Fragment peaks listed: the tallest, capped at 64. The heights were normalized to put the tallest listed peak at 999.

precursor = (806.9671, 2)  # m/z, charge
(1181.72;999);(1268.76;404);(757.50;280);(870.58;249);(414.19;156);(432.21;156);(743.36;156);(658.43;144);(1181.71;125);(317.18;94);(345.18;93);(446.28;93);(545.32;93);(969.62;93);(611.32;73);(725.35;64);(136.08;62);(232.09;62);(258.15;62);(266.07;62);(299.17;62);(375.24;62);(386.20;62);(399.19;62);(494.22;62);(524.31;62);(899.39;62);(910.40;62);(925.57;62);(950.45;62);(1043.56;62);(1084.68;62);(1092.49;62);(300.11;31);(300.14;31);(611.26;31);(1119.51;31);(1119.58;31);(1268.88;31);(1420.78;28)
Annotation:
375.24,y3+
446.28,y4+
658.43,y6+
757.50,y7+
870.58,y8+
1084.68,y10+
1181.72,y11+
1268.76,y12+
232.09,b3+
345.18,b4+
432.21,b5+
743.36,b8+
414.19,b5-H2O+
725.35,b8-H2O+
1420.78,b15-H2O+
258.15,int SGI
399.19,int SPDV
524.31,int PDVIV
First choice: SSGISPDVIVIVATVR - high
Modified residues: none; Calculated mass: 1611.9196 Da; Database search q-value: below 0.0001; Residues the ladder does not order: S1-G3, D7-V8, I11-V12, T14-R16

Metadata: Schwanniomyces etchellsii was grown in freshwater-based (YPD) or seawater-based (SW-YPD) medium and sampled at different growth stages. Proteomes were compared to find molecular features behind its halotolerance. The sample: organism: Schwanniomyces etchellsii; strain: CECT 11406; material: yeast cells. The protein sample was treated with trypsin for digestion. Spectrometer: TripleTOF 6600+.